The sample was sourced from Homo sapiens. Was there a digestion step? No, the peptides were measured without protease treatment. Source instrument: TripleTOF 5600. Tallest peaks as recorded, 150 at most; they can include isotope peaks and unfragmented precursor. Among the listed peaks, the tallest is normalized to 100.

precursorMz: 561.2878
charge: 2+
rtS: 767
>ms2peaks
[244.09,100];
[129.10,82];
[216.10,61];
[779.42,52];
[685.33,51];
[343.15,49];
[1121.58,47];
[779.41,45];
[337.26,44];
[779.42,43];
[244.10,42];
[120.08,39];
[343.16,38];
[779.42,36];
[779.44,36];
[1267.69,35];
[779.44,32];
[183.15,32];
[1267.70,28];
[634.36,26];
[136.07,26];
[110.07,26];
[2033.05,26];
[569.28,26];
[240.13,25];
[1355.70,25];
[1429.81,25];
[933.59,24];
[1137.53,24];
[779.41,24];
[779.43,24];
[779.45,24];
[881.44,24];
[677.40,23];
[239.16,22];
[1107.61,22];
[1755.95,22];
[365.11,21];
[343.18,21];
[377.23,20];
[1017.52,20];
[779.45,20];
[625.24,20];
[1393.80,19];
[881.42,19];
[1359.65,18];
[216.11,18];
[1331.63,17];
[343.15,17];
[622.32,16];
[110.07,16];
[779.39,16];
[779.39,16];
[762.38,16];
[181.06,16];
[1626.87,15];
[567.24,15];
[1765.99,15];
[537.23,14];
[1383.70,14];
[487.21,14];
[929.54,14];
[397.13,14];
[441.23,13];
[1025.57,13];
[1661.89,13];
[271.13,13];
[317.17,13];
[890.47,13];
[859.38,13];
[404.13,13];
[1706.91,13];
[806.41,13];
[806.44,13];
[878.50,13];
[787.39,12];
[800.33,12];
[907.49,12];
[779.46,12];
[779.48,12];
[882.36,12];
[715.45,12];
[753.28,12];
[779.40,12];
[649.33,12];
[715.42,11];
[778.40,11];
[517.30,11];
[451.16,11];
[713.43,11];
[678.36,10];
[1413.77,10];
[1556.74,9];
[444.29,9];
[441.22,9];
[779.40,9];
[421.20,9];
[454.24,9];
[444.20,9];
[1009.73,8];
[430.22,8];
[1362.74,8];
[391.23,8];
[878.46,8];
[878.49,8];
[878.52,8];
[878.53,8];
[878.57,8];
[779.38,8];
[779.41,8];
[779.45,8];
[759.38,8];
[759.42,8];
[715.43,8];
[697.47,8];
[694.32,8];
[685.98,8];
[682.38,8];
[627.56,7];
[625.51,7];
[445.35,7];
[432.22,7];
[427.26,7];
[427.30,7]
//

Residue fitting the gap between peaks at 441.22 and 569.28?
The observed gap, 128.06, agrees with the residue mass of glutamine (Q), 128.06.

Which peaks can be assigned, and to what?
m/z 216.10: a_2
m/z 244.09: b_2
m/z 343.16: b_3
m/z 441.22: y_3
m/z 569.28: y_4
m/z 715.42: y_6-CH4SO
m/z 762.38: y_6-NH3
m/z 779.41: y_6

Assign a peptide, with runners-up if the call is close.
NEVPIQKM[+15.9949]F, probability 95%

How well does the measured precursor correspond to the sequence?
With a calculated m/z of 561.2866, the error comes to +2.1 ppm.

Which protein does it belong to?
Glycine amidinotransferase, mitochondrial (GATM, P50440), residues 375 to 383.

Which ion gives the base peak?
That's b_2 at m/z 244.09, in other words the first 2 residues (NE), charge 1+.